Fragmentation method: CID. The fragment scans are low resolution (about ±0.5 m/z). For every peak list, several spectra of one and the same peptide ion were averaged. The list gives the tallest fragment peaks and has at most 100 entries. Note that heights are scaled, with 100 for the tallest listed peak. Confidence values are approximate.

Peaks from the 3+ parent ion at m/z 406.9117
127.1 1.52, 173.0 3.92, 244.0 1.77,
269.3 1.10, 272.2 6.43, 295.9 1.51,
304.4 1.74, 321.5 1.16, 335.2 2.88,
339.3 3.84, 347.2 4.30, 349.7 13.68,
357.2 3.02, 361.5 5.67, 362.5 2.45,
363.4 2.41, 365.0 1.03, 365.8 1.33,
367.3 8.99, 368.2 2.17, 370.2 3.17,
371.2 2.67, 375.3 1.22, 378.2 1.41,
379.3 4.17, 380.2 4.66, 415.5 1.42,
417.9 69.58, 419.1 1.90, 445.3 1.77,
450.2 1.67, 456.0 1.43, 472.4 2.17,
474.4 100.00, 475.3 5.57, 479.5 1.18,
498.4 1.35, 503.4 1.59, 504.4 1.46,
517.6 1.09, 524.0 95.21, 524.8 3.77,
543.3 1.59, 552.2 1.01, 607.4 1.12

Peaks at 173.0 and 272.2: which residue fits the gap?
With a residue mass of 99.1, valine (V) matches the gap of 99.2.

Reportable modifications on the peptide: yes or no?
None to report.

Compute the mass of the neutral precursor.
Evaluating 3 × (m/z − 1.00728) gives 1217.713 Da.

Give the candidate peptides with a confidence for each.
GDVILNLHLPK
Match confidence: secure

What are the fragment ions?
b2 173.0, b3 272.2, y9^3+ 349.7, y3 357.2, y6^2+ 361.5, b4-18 367.3, b4-18 isotope 368.2, y7^2+ 417.9, y8^2+ 474.4, y9^2+ 524.0

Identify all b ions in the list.
b2 and b3.

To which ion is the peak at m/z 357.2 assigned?
The ion observed at m/z 357.2 is y3. It represents the last 3 residues (LPK), charge 1+.